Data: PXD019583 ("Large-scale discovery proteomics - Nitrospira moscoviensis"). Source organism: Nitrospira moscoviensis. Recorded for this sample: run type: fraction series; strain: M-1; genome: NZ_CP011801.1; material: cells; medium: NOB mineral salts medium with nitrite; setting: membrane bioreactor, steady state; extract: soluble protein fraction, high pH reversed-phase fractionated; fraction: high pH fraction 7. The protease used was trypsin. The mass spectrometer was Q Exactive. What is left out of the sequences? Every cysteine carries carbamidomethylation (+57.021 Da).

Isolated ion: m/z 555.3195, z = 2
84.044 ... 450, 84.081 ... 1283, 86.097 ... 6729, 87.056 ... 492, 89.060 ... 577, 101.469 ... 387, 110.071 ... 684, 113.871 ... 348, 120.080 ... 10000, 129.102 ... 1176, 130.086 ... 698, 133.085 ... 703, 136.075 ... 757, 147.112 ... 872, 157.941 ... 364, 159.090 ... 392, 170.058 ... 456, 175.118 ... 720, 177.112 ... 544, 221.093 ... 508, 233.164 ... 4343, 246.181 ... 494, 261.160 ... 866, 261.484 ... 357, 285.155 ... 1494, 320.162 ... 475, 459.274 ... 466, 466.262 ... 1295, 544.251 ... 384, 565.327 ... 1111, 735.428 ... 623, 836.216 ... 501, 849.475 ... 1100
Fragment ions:
84.081: imm. K-NH3
86.097: imm. L/I
87.056: imm. N
120.080: imm. F
129.102: y1-H2O
130.086: y1-NH3
136.075: imm. Y
147.112: y1
221.093: int. GY
233.164: a2
246.181: y2
261.160: b2
285.155: int. LNG
466.262: y4
565.327: y5
735.428: y7
849.475: y8
ID: FLNGLVGYVK
Probability correct: 99%
Alternatives: none found
Modifications: none; Elemental formula: C54H84N12O13; Intensity explained: 81%; Bonds covered: 6 of 9; Protein match: Uncharacterized protein (NITMOv2_0666, A0A0K2G911); Species: Nitrospira moscoviensis; Measured neutral mass: 1108.624 Da; Residues the ladder does not order: F1-L2, G4-L5, G7-Y8